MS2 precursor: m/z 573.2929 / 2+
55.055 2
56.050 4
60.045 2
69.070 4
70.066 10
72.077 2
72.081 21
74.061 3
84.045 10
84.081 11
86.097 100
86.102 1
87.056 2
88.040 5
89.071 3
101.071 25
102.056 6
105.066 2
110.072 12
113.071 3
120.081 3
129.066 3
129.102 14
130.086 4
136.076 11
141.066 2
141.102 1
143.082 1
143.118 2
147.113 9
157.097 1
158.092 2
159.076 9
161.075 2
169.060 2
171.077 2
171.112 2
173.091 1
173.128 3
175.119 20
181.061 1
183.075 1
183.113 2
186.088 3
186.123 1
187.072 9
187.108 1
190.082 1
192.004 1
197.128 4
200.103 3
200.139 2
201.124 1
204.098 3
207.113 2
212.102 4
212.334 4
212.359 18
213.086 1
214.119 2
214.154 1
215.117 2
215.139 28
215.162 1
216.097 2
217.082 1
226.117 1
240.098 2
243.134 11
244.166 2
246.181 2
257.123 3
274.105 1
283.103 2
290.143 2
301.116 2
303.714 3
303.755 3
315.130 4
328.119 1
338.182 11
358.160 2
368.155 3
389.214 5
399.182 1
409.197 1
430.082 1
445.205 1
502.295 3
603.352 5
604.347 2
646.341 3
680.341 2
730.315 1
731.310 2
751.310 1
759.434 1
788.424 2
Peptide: IEDGQTIVDR
Match probability: 0.85
Mods: none
Formula: C47H80N14O19
Precursor mass error: -1.0 ppm
Explained intensity: 49%
Bonds covered: 7 of 9
Residues the ladder does not order: I1-E2, G4-Q5
Labelled peaks: 72.081 (V immonium), 74.061 (T immonium), 84.045 (E-H2O immonium), 86.097 (L/I immonium), 88.040 (D immonium), 101.071 (Q immonium), 102.056 (E immonium), 158.092 (y1-NH3), 175.119 (y1), 215.139 (a2), 243.134 (b2), 290.143 (y2), 301.116 (internal DGQ), 358.160 (b3), 389.214 (y3), 502.295 (y4), 603.352 (y5), 788.424 (y7)

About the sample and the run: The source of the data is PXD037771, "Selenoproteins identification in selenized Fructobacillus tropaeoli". Sampled organism(s): Fructobacillus tropaeoli. Recorded for this sample: strain: CRL 2034; material: cell-free extract; medium: MRSf; time: 24 h growth; extract: size-exclusion chromatography selenium peak fraction, trypsin digest. Protease: trypsin. Acquisition: HCD on Q Exactive HF.